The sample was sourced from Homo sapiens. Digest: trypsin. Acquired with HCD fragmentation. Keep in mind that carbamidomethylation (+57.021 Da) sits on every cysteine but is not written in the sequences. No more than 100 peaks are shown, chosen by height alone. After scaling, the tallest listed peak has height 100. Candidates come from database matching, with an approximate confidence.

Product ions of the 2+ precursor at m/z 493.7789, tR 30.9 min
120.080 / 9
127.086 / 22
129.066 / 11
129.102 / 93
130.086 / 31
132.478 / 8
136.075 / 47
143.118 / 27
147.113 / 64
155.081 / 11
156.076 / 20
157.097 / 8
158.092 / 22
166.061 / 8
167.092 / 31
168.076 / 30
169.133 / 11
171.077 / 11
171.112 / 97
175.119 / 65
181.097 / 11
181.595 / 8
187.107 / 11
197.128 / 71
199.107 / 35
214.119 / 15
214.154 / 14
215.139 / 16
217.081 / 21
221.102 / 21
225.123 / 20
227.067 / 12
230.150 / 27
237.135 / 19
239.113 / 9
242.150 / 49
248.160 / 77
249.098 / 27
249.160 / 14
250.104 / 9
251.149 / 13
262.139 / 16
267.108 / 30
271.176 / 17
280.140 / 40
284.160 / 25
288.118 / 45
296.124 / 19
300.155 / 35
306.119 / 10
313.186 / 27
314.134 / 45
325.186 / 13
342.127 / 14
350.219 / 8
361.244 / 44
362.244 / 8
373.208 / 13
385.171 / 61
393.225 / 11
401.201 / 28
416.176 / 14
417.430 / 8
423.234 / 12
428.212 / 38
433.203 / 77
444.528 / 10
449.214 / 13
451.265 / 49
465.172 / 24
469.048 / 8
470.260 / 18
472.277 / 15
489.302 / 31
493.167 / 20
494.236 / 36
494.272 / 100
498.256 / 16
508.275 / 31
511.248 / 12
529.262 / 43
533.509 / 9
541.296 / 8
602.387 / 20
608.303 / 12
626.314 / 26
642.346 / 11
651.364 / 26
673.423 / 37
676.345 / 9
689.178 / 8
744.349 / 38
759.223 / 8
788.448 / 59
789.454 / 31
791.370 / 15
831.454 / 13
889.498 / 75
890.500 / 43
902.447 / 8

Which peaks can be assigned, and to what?
* 147.113 = y1 +K
* 248.160 = y2 +T
* 361.244 = y3 +I
* 489.302 = y4 +Q
* 602.387 = y5 +L
* 673.423 = y6 +A
* 788.448 = y7 +D
* 889.498 = y8 +T
* 199.107 = b2 +PT
* 314.134 = b3 +D
* 385.171 = b4 +A
* 498.256 = b5 +L
* 626.314 = b6 +Q
* 129.102 = y1-H2O
* 130.086 = y1-NH3
* 230.150 = y2-H2O
* 472.277 = y4-NH3
* 181.097 = b2-H2O
* 296.124 = b3-H2O
* 608.303 = b6-H2O
* 171.112 = a2
* 470.260 = a5
* 288.118 = TDA internal
* 300.155 = DAL internal
* 313.186 = ALQ internal
* 401.201 = TDAL internal
* 428.212 = DALQ internal
* 362.244 = y3 isotope
* 789.454 = y7 isotope
* 890.500 = y8 isotope

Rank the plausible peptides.
PTDALQITK [secure]

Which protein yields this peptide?
Titin (TTN, Q8WZ42), residues 16369 to 16377.

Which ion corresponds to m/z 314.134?
For m/z 314.134, the assignment is b3: the first 3 residues (PTD), charge 1+.

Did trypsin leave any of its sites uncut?
No.

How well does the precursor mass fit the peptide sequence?
The calculated m/z comes out at 493.7795, for an error of -1.2 ppm.